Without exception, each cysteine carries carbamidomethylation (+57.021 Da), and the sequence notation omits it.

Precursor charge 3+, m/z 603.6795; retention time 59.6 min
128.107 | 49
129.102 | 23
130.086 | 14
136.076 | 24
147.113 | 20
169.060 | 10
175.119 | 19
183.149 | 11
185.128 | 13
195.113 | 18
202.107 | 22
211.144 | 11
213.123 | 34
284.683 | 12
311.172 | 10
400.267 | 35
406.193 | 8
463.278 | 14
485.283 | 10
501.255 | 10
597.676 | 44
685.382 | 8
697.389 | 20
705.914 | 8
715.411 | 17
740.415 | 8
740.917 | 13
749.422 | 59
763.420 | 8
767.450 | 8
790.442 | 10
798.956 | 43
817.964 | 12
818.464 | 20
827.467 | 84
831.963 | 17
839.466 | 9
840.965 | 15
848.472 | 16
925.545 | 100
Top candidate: (ac)-LGVSIREELLRPQEK, very low
Fragment annotation: y_14++ 827.467, y_12++ 749.422, a_1+ 128.107, precursor-H2O+++ 597.676, y_13++ 798.956, b_2+ 213.123, y_1-H2O+ 129.102, y_14-H2O++ 818.464, y_1+ 147.113, y_11-NH3++ 697.389, b_2-H2O+ 195.113, b_14++ 831.963, y_1-NH3+ 130.086, a_2+ 185.128, y_12-H2O++ isotope 740.917, y_13-NH3++ 790.442, y_12-H2O++ 740.415

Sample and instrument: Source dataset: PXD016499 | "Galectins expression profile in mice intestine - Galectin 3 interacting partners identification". Sampled organism(s): Mus musculus. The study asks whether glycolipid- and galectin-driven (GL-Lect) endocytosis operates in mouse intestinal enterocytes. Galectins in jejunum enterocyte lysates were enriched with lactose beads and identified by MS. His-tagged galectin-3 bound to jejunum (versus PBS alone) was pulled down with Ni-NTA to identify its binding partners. Experimental condition: strain: C57BL/6; material: jejunum enterocytes. Digestion enzyme: trypsin. Fragmentation technique: HCD.